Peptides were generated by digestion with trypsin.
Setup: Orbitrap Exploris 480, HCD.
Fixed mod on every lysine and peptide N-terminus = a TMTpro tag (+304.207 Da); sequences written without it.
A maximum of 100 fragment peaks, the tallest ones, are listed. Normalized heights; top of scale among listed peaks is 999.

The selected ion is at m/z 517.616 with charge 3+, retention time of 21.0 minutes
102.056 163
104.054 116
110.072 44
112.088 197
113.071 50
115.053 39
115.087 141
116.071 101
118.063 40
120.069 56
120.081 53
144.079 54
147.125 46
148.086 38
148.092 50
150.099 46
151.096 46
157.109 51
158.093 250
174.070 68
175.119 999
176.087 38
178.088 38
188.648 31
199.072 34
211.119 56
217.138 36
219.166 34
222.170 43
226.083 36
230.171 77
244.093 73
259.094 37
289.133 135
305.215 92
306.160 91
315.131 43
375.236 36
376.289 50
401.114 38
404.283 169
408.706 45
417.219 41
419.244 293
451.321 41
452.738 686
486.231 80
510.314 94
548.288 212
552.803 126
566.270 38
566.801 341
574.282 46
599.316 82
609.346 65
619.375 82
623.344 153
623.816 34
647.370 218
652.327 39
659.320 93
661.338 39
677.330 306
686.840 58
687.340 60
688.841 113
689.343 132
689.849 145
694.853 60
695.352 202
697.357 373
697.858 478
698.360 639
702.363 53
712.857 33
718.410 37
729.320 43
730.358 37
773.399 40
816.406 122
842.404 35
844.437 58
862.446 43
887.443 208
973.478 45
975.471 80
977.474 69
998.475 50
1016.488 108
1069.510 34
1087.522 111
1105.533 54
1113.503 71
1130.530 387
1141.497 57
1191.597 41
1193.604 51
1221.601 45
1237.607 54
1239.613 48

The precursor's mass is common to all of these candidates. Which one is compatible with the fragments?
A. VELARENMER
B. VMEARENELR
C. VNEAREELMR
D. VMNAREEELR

Choice C (VNEAREELMR). Ion types: b and y; matched: 3 for A, 3 for B, 13 for C and 3 for D.

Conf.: confident, 99%
Peak identities:
y1	175.119
y7^2+	452.738
y9-NH3	1130.530
b7^2+	566.801
y5	677.330
y3	419.244
y1-NH3	158.093
b3	647.370
y4	548.288
y7-NH3	887.443
imm R-NH3	112.088
b1	404.283
imm E	102.056
b8^2+	623.344
y2-NH3	289.133
y6-NH3	816.406
imm M	104.054
y8-NH3	1016.488
y5-H2O	659.320
tag ion	305.215
y2	306.160
a3	619.375
internal-EARE	486.231
internal-NE	244.093
y1-H2O	157.109
a1	376.289
y9^2+	574.282
y6-NH3^2+	408.706
internal-NEA	315.131
y6^2+	417.219
internal-EE	259.094
b4	718.410
internal-NE-H2O	226.083